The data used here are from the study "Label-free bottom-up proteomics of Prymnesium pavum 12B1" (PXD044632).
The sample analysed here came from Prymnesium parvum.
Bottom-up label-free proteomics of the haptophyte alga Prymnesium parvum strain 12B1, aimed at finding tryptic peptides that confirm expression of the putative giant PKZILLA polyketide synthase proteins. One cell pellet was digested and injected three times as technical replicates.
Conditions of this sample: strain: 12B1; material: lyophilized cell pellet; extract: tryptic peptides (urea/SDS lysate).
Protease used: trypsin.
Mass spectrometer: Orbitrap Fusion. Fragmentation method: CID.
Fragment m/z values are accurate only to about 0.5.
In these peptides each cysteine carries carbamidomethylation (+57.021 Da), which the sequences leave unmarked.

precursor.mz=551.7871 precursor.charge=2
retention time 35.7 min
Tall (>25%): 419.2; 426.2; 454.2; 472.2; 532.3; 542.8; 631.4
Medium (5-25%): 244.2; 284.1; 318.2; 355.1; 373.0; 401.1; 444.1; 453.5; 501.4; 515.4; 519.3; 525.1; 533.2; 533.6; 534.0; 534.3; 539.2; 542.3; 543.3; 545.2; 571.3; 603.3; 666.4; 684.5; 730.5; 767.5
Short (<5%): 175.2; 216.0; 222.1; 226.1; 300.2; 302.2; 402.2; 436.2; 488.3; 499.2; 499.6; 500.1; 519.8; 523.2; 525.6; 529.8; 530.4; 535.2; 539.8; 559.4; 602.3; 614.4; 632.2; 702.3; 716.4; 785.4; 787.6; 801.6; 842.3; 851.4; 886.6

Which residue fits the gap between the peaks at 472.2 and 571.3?
Observed 99.1, residue mass 99.1, matched to valine (V).

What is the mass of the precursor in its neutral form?
Using (m/z − 1.00728) × 2, the mass is 1101.560 Da.

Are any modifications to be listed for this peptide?
Negative.

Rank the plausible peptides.
  EGDAVVLTGNK | confident

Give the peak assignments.
318.2 y3
419.2 y4
532.3 y5
631.4 y6
730.5 y7
801.6 y8
302.2 b3
472.2 b5
571.3 b6
684.5 b7
785.4 b8
842.3 b9
244.2 y2-NH3
300.2 y3-H2O
614.4 y6-NH3
284.1 b3-H2O
355.1 b4-H2O
454.2 b5-H2O
666.4 b7-H2O
767.5 b8-H2O
542.8 precursor-H2O^2+
533.2 y5 13C
632.2 y6 13C

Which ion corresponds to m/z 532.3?
It is y5 at m/z 532.3: the last 5 residues (LTGNK), charge 1+.

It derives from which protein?
Enoyl reductase (ER) domain-containing protein (AB1Y20_015455, A0AB34JYF5), residues 116 to 126.

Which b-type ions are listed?
b3, b5, b6, b7, b8 and b9.